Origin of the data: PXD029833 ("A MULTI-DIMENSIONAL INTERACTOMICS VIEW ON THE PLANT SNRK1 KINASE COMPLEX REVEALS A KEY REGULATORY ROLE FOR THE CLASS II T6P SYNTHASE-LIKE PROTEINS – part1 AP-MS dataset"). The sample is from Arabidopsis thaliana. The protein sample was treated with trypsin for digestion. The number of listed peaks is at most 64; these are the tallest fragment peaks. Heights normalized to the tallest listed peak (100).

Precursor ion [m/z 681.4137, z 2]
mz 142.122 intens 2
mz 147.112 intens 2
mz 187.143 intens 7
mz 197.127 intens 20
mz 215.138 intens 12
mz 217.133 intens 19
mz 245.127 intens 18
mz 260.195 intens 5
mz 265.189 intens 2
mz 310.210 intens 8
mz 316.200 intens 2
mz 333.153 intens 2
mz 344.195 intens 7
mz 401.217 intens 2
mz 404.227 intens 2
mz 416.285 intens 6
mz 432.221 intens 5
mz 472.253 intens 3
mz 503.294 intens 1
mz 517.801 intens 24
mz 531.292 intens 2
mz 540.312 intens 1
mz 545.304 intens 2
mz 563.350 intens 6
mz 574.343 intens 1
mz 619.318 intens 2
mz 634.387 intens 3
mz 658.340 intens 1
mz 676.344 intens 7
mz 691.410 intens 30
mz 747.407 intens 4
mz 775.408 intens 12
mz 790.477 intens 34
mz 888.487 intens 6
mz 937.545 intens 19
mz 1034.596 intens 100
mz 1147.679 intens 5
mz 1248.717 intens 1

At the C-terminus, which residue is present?
Lysine (K).

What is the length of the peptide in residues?
Length: 13 residues.

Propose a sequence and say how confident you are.
ITIPFVGAFGVIK, probability 99%

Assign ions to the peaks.
147.112 y1; 187.143 a2; 197.127 b2-H2O; 215.138 b2; 217.133 int PF-CO; 245.127 int PF; 260.195 y2; 310.210 b3-H2O; 333.153 int GAFG; 344.195 int PFV; 401.217 int PFVG; 416.285 y4; 472.253 int PFVGA; 517.801 y10^2; 563.350 y5; 574.343 y11^2; 619.318 int PFVGAF; 634.387 y6; 691.410 y7; 790.477 y8; 937.545 y9; 1034.596 y10; 1147.679 y11; 1248.717 y12

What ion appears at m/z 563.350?
It is y5 at m/z 563.350: the last 5 residues (FGVIK), charge 1+.

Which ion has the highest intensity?
Peak at m/z 1034.596, assigned y10: the last 10 residues (PFVGAFGVIK), charge 1+.

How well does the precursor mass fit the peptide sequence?
Since the calculated m/z is 681.4132, the error works out to +0.7 ppm.